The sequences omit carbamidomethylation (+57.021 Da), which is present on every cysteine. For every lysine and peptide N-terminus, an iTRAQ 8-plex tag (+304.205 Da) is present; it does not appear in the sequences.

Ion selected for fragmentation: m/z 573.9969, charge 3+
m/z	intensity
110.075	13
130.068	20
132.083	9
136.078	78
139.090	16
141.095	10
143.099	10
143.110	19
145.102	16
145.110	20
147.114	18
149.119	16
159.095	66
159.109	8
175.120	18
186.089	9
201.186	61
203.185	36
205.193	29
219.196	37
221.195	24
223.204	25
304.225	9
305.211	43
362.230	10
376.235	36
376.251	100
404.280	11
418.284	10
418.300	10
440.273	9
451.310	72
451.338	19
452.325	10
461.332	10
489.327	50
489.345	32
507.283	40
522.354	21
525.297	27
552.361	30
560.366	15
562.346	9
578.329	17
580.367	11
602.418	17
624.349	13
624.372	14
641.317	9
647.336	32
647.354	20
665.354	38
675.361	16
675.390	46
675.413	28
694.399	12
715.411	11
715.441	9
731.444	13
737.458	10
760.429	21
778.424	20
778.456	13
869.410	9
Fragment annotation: 136.078 imm(Y); 305.211 tag ion; 376.251 b1+; 451.310 y1+; 507.283 b2+; 552.361 y2+; 578.329 b3+; 647.354 b4-H2O+; 665.354 b4+; 715.441 y3+; 760.429 b5-H2O+; 778.456 b5+
Suggested sequence: AMASLVQYTK (99%)
Modifications: only the fixed ones
Chemical formula: C63[13C]14H130N18[15N]2O21S
Monoisotopic mass: 1718.9851 Da
Cleavages seen: 8 of 9
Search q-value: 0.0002
Neutral mass: 1718.969 Da
Order not fixed by the main ion series: V6-Q7

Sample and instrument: Biological source: Felis catus. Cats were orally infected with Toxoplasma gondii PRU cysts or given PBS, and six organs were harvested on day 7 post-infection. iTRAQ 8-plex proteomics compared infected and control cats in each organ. Sample conditions: time: 7 days post-infection. Proteins were cut into peptides with trypsin. The instrument was TripleTOF 5600.